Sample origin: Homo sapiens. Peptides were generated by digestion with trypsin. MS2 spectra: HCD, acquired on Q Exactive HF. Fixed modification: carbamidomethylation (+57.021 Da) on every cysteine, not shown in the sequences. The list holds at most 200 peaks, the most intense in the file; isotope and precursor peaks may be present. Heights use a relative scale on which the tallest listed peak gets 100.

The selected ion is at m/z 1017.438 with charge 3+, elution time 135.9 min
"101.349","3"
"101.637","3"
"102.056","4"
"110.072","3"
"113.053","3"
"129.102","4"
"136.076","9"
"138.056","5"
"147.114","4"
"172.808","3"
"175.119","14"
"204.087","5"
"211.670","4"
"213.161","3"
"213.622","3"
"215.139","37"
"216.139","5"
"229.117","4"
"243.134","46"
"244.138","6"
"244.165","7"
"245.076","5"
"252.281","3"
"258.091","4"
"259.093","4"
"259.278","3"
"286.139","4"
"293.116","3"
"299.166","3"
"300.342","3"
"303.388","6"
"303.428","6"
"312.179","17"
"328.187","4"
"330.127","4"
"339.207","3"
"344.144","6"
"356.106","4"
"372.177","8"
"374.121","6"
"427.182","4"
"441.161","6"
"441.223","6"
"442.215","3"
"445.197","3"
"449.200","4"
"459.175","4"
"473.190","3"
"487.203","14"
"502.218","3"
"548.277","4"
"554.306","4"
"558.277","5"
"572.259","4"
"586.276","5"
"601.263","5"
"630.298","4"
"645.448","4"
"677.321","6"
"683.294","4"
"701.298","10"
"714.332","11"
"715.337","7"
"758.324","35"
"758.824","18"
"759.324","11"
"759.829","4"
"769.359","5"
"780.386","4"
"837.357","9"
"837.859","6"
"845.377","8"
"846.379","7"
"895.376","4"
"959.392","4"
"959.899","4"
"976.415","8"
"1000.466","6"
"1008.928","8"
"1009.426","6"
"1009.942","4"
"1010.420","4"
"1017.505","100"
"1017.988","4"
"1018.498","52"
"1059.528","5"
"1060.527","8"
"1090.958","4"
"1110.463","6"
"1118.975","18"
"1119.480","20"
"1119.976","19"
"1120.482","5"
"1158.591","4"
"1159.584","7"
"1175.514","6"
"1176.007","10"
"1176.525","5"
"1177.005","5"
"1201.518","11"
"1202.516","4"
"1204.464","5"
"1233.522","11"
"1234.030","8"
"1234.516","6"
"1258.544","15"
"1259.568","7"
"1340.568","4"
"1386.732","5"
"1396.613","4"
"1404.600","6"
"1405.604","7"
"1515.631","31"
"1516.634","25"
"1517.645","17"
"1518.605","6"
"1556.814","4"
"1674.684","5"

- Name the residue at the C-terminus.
  R = arginine.

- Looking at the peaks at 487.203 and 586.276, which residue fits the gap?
  Observed difference: 99.073. Matching residue: valine (V). Residue mass: 99.068.

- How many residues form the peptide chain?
  Residues: 26.

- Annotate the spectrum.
  175.119 = y1 | 312.179 = y2 | 441.223 = y3 | 554.306 = y4 | 714.332 = y5 | 845.377 = y6 | 976.415 = y7 | 1201.518 = y9 | 601.263 = y9++ | 1258.544 = y10 | 1515.631 = y12 | 758.324 = y12++ | 837.357 = y14++ | 959.392 = y16++ | 1008.928 = y17++ | 1118.975 = y19++ | 1175.514 = y20++ | 1404.600 = y24++ | 243.134 = b2 | 372.177 = b3 | 487.203 = b4 | 586.276 = b5 | 701.298 = b6 | 1110.463 = y19-NH3++ | 683.294 = b6-H2O | 215.139 = a2 | 558.277 = a5 | 229.117 = DL internal | 245.076 = ED internal | 258.091 = PC internal | 259.093 = EE internal | 286.139 = DLG internal | 328.187 = VDL internal | 330.127 = DVD internal | 344.144 = EDV internal | 374.121 = EED internal | 459.175 = EDVD internal | 473.190 = EEDV internal | 102.056 = immonium E | 110.072 = immonium H | 136.076 = immonium Y | 244.138 = b2 isotope | 715.337 = y5 isotope | 758.824 = y12++ isotope | 759.324 = y12++ 2nd isotope | 759.829 = y12++ 3rd isotope | 837.859 = y14++ isotope | 846.379 = y6 isotope | 959.899 = y16++ isotope | 1009.426 = y17++ isotope | 1119.480 = y19++ isotope | 1119.976 = y19++ 2nd isotope | 1120.482 = y19++ 3rd isotope | 1176.007 = y20++ isotope | 1202.516 = y9 isotope | 1516.634 = y12 isotope | 1517.645 = y12 2nd isotope

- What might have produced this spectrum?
  1. LEEDVDLGYVEDGTPCGPQMMCLEHR | near certain

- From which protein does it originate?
  Disintegrin and metalloproteinase domain-containing protein 22 (ADAM22, Q9P0K1), residues 642 to 667.

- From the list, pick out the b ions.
  b2, b3, b4, b5 and b6.

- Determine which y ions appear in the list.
  y1, y2, y3, y4, y5, y6, y7, y9, y10, y12, y14, y16, y17, y19, y20 and y24.

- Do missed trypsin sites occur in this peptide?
  Count: 0.